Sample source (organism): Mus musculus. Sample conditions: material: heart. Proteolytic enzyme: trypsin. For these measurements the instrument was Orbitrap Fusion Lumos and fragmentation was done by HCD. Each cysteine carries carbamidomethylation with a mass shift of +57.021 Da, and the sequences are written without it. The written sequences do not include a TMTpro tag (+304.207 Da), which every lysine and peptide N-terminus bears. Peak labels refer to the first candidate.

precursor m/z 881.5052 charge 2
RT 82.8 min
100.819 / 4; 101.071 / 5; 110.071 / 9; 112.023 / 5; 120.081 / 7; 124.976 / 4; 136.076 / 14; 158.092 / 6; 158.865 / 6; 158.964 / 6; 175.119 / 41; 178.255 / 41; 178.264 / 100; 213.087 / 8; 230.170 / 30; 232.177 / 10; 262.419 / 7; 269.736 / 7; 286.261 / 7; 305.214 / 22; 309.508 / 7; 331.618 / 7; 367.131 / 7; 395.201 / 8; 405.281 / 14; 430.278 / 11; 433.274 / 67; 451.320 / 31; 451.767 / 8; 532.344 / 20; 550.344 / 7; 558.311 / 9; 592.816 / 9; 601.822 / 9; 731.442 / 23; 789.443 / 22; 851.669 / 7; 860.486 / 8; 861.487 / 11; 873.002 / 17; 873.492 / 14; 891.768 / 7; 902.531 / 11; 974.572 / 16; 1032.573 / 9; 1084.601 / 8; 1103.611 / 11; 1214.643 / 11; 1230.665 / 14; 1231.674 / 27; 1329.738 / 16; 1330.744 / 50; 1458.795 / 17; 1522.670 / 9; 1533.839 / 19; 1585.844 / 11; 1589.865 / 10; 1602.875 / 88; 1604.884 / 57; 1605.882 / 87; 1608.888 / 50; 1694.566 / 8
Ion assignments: 175.12: y1 +R; 430.28: y4 +AAL; 731.44: y7 +TSL; 860.49: y8 +E; 1230.67: y11 +QEL; 1329.74: y12 +V; 433.27: b1 +Q; 532.34: b2 +V; 789.44: b4 +QE; 902.53: b5 +L; 158.09: y1-NH3; 1084.60: y10-H2O; 405.28: a1; 101.07: imm. Q; 305.21: cleaved tag
Matches:
1. QVQELETSLAALR, confident, 99%
Theoretical neutral mass: 1760.9957 Da | Error: +0.1 ppm | Explained intensity: 24% | Cleavages seen: 7 of 12 | Protein match: Golgin subfamily A member 2 (Golga2, Q921M4) | Location: 431-443 | Residues whose order the peaks leave open: Q3-E4, T7-L9, A10-L12